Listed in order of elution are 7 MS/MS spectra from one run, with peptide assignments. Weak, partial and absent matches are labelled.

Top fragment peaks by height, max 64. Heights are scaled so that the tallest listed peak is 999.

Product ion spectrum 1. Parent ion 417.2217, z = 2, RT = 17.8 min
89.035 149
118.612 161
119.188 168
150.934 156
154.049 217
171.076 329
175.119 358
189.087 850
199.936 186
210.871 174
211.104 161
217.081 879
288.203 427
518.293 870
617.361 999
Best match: SEVTELR - likely, 70%
Labelled peaks: 175.119 [y1]; 189.087 [a2]; 217.081 [b2]; 288.203 [y2]; 518.293 [y4]; 617.361 [y5]

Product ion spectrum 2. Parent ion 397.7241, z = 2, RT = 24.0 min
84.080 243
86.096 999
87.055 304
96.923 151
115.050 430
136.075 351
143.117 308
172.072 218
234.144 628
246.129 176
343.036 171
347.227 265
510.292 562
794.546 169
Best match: GGGLYLSK - very likely, 90%
Bonds covered: 5 of 7
Labelled peaks: 84.080 [immonium K-NH3]; 86.096 [immonium L/I]; 87.055 [a2]; 115.050 [b2]; 136.075 [immonium Y]; 172.072 [b3]; 234.144 [y2]; 347.227 [y3]; 510.292 [y4]

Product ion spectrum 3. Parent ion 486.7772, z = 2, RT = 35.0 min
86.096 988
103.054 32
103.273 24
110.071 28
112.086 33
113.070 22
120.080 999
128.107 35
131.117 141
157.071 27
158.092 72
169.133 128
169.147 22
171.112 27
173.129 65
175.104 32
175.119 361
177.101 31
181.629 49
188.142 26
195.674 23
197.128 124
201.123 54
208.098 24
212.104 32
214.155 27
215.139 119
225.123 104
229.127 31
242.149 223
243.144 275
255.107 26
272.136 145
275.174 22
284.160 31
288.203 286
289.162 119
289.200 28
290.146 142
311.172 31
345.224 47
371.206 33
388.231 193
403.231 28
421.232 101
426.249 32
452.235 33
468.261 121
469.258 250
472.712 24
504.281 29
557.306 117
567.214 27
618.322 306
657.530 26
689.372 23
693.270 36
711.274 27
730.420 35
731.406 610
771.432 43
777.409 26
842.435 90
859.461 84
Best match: IQINTDLR - near certain, 99%
Bonds covered: 7 of 7
Labelled peaks: 86.096 [immonium L/I]; 112.086 [immonium R-NH3]; 158.092 [y1-NH3]; 175.119 [y1]; 214.155 [a2]; 225.123 [b2-NH3]; 242.149 [b2]; 288.203 [y2]; 403.231 [y3]; 421.232 [y7-H2O++]; 504.281 [y4]; 618.322 [y5]; 731.406 [y6]; 842.435 [y7-NH3]; 859.461 [y7]

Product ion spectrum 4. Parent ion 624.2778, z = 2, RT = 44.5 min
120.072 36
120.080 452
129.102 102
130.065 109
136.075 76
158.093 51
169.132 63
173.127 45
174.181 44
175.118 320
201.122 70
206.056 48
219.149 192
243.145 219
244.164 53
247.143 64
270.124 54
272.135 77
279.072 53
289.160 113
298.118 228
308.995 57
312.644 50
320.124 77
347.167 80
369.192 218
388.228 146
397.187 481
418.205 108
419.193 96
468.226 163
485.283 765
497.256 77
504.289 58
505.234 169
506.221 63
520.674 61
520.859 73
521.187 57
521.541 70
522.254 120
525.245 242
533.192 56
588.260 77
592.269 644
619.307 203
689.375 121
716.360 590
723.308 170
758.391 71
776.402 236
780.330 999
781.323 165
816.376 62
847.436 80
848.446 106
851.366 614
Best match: unassigned

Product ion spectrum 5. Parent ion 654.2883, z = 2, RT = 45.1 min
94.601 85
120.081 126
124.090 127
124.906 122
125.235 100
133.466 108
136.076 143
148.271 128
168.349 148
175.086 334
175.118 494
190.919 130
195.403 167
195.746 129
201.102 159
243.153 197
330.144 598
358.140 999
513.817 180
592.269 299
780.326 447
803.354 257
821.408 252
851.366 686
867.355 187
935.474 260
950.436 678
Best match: unidentified

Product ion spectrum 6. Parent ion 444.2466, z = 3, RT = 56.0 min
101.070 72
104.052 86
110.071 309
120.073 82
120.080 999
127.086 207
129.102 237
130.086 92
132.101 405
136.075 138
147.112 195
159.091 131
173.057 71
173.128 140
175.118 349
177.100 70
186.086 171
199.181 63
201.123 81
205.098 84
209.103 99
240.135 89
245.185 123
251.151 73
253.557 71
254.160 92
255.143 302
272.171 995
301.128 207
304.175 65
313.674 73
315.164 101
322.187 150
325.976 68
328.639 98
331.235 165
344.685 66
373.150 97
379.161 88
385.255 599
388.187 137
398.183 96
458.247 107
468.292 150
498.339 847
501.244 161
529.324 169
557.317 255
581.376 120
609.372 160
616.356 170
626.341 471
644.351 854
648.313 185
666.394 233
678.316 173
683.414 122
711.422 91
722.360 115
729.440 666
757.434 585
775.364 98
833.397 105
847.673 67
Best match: KEWGFGQLIPR - very likely, 95%
Bonds covered: 6 of 10
Labelled peaks: 101.070 [immonium Q]; 120.080 [immonium F]; 159.091 [immonium W]; 175.118 [y1]; 240.135 [b2-H2O]; 254.160 [y2-H2O]; 255.143 [y2-NH3]; 272.171 [y2]; 373.150 [internal EWG]; 385.255 [y3]; 498.339 [y4]; 501.244 [b4]; 609.372 [y5-NH3]; 648.313 [b5]; 666.394 [y6-NH3]; 683.414 [y6]; 833.397 [b7]

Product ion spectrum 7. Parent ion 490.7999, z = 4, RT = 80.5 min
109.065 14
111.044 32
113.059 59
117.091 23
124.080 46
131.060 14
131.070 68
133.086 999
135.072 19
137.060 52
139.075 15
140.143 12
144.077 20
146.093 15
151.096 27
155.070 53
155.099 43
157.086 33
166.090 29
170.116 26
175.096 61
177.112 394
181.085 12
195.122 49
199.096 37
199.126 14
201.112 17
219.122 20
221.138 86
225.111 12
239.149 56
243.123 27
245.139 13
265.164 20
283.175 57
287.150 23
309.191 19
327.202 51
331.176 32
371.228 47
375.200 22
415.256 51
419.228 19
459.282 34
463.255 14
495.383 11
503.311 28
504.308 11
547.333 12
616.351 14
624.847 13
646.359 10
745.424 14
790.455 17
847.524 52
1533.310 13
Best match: no peptide assigned

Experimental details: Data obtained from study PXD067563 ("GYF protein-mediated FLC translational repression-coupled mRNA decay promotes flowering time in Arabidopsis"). Source organism: Arabidopsis thaliana. Experimental condition: material: seedlings; time: 1 week old; genotype: gyf-1 complemented with pGYF1-GYF1-GFP; treatment: GFP-Trap pull-down; extract: GFP-Trap immunoprecipitate, on-bead digest. The peptides come from proteins digested with trypsin. Instrument = Orbitrap Eclipse; fragmentation = HCD.